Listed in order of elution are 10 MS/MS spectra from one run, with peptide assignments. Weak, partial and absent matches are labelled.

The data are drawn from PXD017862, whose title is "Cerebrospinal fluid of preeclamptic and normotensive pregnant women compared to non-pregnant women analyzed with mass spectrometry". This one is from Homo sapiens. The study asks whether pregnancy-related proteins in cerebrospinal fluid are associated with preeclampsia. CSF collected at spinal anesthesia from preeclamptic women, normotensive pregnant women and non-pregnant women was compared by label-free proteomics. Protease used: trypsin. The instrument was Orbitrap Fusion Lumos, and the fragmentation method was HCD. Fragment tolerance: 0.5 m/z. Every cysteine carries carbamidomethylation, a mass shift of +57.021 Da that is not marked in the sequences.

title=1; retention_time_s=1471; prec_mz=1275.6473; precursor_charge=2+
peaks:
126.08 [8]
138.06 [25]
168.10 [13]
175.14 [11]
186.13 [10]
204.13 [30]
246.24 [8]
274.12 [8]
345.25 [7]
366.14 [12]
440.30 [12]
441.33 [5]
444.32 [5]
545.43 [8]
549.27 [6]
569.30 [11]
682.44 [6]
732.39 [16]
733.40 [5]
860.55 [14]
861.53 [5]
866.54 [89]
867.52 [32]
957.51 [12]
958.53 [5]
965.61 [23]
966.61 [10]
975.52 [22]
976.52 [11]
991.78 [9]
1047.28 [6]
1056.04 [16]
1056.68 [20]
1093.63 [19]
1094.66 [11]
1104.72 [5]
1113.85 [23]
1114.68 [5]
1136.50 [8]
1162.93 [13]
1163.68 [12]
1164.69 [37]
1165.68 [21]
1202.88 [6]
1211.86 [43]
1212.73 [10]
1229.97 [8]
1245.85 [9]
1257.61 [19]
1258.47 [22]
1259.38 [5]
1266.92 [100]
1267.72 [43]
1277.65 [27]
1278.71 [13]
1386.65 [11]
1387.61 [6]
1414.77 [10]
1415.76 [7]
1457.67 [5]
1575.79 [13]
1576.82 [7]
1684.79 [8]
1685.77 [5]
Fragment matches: none
Interpretation: no reliable match

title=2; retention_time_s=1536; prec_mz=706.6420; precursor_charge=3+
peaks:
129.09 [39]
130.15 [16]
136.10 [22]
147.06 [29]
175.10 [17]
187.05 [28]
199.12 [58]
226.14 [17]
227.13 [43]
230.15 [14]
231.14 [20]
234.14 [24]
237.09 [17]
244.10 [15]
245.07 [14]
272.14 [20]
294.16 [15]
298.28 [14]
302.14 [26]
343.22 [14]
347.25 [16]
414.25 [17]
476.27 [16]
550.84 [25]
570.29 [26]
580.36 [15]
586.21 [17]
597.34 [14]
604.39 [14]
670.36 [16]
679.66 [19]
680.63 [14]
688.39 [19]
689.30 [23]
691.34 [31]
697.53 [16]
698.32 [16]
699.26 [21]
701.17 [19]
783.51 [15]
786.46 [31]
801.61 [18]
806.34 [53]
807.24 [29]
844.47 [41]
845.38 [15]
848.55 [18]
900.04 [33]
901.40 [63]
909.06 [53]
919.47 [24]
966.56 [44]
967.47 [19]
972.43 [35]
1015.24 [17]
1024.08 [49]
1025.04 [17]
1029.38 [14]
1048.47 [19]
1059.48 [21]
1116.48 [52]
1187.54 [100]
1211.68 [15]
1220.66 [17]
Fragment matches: 147.06: y1, 234.14: y2, 347.25: y3, 476.27: y4, 604.39: y5, 691.34: y6, 806.34: y7, 919.47: y8, 1220.66: y11, 679.66: y12^2, 844.47: y15^2, 909.06: y16^2, 966.56: y17^2, 1024.08: y18^2, 187.05: b2, 302.14: b3, 550.84: b10^2, 129.09: y1-H2O, 901.40: y8-H2O, 670.36: y12-H2O^2, 900.04: y16-H2O^2, 807.24: y7 M+1
Interpretation: AN(deam)DESNEHSDVIDSQELSK
Match probability: 0.98
Mods: deamidation on N2 | Mass error: +0.4 ppm | Matched intensity: 42% | Order not fixed by the main ion series: S5-E7, S9-D10

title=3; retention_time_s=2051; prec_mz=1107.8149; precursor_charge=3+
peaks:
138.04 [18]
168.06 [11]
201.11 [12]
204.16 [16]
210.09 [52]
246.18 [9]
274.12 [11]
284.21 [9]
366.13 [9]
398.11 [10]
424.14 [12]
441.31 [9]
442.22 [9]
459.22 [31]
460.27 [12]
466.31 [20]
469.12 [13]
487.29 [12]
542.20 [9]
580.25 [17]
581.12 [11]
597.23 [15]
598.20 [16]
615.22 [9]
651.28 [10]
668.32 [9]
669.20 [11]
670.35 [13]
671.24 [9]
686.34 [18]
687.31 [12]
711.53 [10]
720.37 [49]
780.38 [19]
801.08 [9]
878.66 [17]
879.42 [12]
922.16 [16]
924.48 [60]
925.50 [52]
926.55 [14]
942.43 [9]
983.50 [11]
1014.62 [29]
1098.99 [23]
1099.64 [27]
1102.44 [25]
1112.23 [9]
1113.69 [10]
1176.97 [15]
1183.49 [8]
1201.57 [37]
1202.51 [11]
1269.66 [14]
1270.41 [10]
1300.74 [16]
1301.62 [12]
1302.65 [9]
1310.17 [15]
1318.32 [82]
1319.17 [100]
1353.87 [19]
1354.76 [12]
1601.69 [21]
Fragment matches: 138.04: y2^2, 459.22: y4, 924.48: y9, 1112.23: y20^2, 1176.97: y21^2, 1269.66: y23^2, 1318.32: y24^2, 1353.87: y25^2, 201.11: b2, 487.29: b5, 615.22: b6, 686.34: b7, 441.31: y4-H2O, 780.38: y15-H2O^2, 469.12: b5-H2O, 597.23: b6-H2O, 598.20: b6-NH3, 668.32: b7-H2O, 669.20: b7-NH3, 460.27: y4 M+1
Interpretation: AEGN(deam)NQAPGEEEEEEEEATNTHPPASLPSQK with an M+1 precursor
Match probability: 0.80

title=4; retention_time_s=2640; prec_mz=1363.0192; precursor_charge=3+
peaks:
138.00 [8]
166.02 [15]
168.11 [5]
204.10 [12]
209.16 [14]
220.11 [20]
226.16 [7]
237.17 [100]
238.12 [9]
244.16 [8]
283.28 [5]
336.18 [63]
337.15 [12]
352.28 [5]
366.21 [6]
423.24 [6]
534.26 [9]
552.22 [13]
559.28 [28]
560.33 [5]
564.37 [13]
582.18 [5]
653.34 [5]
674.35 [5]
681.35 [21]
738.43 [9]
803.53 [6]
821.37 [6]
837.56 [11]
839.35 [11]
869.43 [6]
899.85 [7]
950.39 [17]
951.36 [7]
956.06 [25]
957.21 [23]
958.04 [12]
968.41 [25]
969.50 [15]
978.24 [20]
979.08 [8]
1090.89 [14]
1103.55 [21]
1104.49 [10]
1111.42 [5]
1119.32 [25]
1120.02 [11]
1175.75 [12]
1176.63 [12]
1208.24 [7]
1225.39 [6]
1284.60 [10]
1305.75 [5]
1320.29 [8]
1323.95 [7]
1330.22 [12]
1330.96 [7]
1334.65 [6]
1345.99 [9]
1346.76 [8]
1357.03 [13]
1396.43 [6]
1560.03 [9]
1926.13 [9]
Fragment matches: 559.28: y5, 674.35: y6, 803.53: y7, 1103.55: y10, 978.24: y19^2, 1090.89: y21^2, 1119.32: y22^2, 1175.75: y23^2, 1225.39: y24^2, 1345.99: y26^2, 1560.03: y30^2, 237.17: b2, 336.18: b3, 423.24: b4, 552.22: b5, 681.35: b6, 738.43: b7, 839.35: b8, 968.41: b9, 1396.43: b13, 220.11: b2-NH3, 534.26: b5-H2O, 821.37: b8-H2O, 950.39: b9-H2O, 653.34: a6, 209.16: a2 or y3^2, 837.56: y16^2 or b24^3, 1176.63: b34^3 or b11-H2O, 1357.03: precursor-H2O^3, 560.33: y5 M+1, 951.36: b9-H2O M+1, 969.50: b9 M+1, 1104.49: y10 M+1
Interpretation: VHVSEEGTEPEAMLQVLGPKPALPAGTEDTAKEDAANRK with an M+1 precursor
Match probability: 0.70
Close rivals: VHVSEEGTEPEAMLQ(deam)VLGPKPALPAGTEDTAKEDAANRK (prob. 0.20)
Either deamidation, or the instrument picked a heavier isotope.

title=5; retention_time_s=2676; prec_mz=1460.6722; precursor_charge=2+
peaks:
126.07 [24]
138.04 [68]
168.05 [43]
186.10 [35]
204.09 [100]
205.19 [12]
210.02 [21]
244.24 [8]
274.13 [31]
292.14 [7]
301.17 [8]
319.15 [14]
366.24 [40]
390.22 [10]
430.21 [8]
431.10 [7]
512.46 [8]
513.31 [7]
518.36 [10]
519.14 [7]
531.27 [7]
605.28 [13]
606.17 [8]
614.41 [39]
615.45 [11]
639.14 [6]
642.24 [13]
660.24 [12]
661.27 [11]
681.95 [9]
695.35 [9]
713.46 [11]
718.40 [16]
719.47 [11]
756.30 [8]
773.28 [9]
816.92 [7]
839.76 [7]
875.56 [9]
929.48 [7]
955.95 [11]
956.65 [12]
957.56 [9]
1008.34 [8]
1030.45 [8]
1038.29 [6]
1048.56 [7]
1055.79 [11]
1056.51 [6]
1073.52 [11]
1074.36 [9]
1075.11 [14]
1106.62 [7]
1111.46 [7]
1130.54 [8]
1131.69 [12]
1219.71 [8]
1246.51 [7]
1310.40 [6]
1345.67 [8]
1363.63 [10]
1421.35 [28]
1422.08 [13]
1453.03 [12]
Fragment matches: 204.09: y2, 319.15: y3, 390.22: y4, 518.36: y6, 605.28: y7, 718.40: y8, 1048.56: y11, 875.56: y18^2, 1130.54: y23^2, 1310.40: y26^2, 430.21: b3, 531.27: b4, 660.24: b5, 773.28: b6, 1073.52: b9, 186.10: y2-H2O, 1030.45: y11-H2O, 642.24: b5-H2O, 756.30: b6-NH3, 1056.51: b9-NH3, 1074.36: b9 M+1
Interpretation: NWETEITAQPDGGKTENCAVLSGAAN(deam)GK with an M+1 precursor
Match probability: 0.55
Close rivals: NWETEITAQPDGGKTEN(deam)CAVLSGAAN(deam)GK (prob. 0.25)
Either deamidation, or the instrument picked a heavier isotope.

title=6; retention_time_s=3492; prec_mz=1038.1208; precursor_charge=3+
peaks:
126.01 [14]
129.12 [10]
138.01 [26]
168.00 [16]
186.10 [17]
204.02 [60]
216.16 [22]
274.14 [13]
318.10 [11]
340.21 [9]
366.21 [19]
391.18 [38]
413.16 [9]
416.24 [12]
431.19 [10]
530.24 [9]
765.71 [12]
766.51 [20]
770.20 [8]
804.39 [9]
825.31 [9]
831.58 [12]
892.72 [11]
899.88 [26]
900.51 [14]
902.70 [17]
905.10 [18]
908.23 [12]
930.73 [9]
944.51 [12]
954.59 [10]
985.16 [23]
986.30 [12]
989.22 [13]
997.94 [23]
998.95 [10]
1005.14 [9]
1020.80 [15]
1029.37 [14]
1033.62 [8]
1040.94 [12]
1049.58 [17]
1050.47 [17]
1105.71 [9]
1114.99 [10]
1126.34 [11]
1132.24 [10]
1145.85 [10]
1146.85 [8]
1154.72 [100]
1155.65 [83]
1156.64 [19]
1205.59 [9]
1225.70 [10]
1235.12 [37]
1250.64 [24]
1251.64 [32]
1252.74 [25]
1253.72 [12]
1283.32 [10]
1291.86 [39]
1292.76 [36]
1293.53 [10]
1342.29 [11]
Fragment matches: 391.18: y3, 318.10: y5^2, 1205.59: y10, 765.71: y13^2, 831.58: y14^2, 905.10: y15^2, 985.16: y16^2, 1049.58: y17^2, 1154.72: y19^2, 770.20: y19^3, 1291.86: y21^2, 216.16: b2, 431.19: b4, 530.24: b5, 804.39: b7, 1225.70: y20-H2O^2, 413.16: b4-H2O
Interpretation: TNTNVNCPIECFMPLDVQ(deam)ADREDSRE with an M+1 precursor
Match probability: 0.90
Mods: deamidation on Q18 | Matched intensity: 30% | Order not fixed by the main ion series: T1-N2, T3-N4, N6-C7, P8-I9, P14-D16, V17-R21, E22-D23, S24-E26

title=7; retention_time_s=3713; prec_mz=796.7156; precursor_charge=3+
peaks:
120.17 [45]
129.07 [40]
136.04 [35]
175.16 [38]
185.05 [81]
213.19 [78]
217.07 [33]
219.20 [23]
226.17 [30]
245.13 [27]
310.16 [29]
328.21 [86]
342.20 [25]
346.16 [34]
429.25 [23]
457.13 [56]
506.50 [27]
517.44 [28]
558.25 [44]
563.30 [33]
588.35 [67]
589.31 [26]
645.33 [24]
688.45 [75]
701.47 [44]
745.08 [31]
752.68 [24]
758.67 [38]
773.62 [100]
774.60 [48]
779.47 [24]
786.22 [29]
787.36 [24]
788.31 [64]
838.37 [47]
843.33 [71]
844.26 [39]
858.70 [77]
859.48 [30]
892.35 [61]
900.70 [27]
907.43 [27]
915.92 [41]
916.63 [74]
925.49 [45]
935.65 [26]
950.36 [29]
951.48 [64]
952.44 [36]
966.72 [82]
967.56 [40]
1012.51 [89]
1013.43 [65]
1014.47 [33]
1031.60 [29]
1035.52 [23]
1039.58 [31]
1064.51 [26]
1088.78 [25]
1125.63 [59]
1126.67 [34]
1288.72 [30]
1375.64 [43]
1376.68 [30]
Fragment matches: 175.16: y1, 517.44: y4, 588.35: y5, 701.47: y6, 838.37: y7, 925.49: y8, 1012.51: y9, 1125.63: y10, 1288.72: y11, 1375.64: y12, 688.45: y12^2, 745.08: y13^2, 773.62: y14^2, 858.70: y16^2, 915.92: y17^2, 966.72: y18^2, 1088.78: y20^2, 758.67: y21^3, 213.19: b2, 328.21: b3, 457.13: b4, 558.25: b5, 843.33: b8, 900.70: b17^2, 310.16: b3-H2O, 185.05: a2, 429.25: a4, 752.68: y21-H2O^3 or y21-NH3^3, 136.04: immonium Y, 589.31: y5 M+1, 844.26: b8 M+1, 1126.67: y10 M+1
Interpretation: DPDQ(deam)TDGLGLSYLSSHIANVER
Match probability: 0.95
Mods: deamidation on Q4 | Mass error: +0.4 ppm | Matched intensity: 58% | Order not fixed by the main ion series: G7-L8, N19-E21

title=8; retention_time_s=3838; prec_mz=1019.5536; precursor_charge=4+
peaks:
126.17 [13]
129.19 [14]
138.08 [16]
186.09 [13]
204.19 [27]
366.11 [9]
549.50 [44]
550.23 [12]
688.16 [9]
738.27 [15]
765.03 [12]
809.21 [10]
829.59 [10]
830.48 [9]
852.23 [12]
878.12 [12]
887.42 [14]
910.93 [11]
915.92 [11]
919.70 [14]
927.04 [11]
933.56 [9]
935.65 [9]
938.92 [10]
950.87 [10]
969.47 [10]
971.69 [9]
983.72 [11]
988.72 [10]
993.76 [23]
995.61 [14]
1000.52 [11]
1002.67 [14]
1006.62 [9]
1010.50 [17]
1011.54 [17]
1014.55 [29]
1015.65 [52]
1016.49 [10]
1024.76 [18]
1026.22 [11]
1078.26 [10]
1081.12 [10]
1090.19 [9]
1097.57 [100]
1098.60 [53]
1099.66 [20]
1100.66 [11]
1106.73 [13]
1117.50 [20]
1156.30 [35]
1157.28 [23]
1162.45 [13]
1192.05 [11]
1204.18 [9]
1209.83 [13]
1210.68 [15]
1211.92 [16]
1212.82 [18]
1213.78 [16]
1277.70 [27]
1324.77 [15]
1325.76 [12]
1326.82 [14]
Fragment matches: 887.42: y7, 1000.52: y8, 1097.57: y9, 549.50: y9^2, 1210.68: y10, 1324.77: y11, 1024.76: y18^2, 1117.50: y20^2, 1209.83: y22^2, 878.12: y24^3, 829.59: b15^2, 950.87: b18^2, 1014.55: b19^2, 1106.73: b21^2, 738.27: b21^3, 1156.30: b22^2, 1212.82: b23^2, 1326.82: b25^2, 993.76: b28^3, 1098.60: y9 M+1, 1325.76: y11 M+1
Interpretation: VTGWGNLKETWTANVGKGQPSVLQ(deam)VVNLPIVERPVCK
Match probability: 0.45
Close rivals: VTGWGNLKETWTANVGKGQPSVLQVVN(deam)LPIVERPVCK (prob. 0.30); VTGWGNLKETWTANVGKGQPSVLQVVNLPIVERPVCK with an M+1 precursor (prob. 0.15)

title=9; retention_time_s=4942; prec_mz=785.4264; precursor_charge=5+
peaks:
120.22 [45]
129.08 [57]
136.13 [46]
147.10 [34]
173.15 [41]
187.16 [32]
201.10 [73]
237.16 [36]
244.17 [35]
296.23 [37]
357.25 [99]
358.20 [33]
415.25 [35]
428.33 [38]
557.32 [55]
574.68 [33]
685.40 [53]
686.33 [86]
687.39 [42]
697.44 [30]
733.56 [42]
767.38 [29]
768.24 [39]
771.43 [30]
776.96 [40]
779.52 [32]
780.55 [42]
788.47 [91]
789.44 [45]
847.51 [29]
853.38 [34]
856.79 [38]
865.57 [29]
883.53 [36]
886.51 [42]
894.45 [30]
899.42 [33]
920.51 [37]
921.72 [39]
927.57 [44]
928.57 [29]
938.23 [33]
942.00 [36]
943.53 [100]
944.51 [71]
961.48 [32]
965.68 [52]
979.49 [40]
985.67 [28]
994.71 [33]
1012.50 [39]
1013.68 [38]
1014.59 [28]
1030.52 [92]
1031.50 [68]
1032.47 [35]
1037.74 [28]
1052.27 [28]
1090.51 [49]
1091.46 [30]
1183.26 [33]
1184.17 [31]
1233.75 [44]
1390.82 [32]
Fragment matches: 147.10: y1, 357.25: y3, 428.33: y4, 557.32: y5, 686.33: y6, 886.51: y8, 943.53: y9, 1030.52: y10, 201.10: b2, 415.25: b4, 697.44: b20^3, 1390.82: b27^2, 129.08: y1-H2O, 296.23: b3-H2O, 173.15: a2, 120.22: immonium F, 136.13: immonium Y, 358.20: y3 M+1, 687.39: y6 M+1, 944.51: y9 M+1, 1031.50: y10 M+1
Interpretation: LSITGTYDLKSVLGQLGITKVFSN(deam)GADLSGVTEEAPLK
Match probability: 0.30
Close rivals: LSITGTYDLKSVLGQ(deam)LGITKVFSNGADLSGVTEEAPLK (prob. 0.10); LSITGTYDLKSVLGQLGITKVFSNGADLSGVTEEAPLK with an M+1 precursor (prob. 0.05)

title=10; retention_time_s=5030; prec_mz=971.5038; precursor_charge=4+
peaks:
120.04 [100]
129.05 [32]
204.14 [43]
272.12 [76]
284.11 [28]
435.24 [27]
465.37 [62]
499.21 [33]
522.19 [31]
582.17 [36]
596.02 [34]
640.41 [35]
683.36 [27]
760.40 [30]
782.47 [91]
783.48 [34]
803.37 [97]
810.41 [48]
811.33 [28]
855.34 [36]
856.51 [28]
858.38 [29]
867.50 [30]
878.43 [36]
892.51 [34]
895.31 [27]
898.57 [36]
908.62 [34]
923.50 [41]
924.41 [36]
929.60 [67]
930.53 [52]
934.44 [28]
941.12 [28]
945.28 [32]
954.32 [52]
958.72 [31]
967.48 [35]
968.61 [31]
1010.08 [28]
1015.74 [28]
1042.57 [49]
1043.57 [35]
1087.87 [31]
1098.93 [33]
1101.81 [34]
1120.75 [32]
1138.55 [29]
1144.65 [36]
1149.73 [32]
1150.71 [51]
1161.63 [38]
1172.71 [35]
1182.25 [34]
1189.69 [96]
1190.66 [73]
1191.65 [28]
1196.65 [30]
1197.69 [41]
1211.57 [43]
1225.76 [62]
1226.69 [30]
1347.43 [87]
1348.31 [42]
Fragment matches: 272.12: y2, 435.24: y3, 582.17: y4, 1197.69: y9, 1347.43: y24^2, 898.57: y24^3, 499.21: b5, 683.36: b7, 782.47: b8, 929.60: b9, 465.37: b9^2, 1189.69: b11, 858.38: b16^2, 129.05: a1, 1042.57: b10 or b19^2, 120.04: immonium F, 783.48: b8 M+1, 1190.66: b11 M+1
Interpretation: RTVAAPSVFIFPPSDEQLKSGTASVVCLLN(deam)NFYPR with an M+1 precursor
Match probability: 0.60
Close rivals: RTVAAPSVFIFPPSDEQ(deam)LKSGTASVVCLLNNFYPR with an M+1 precursor (prob. 0.25)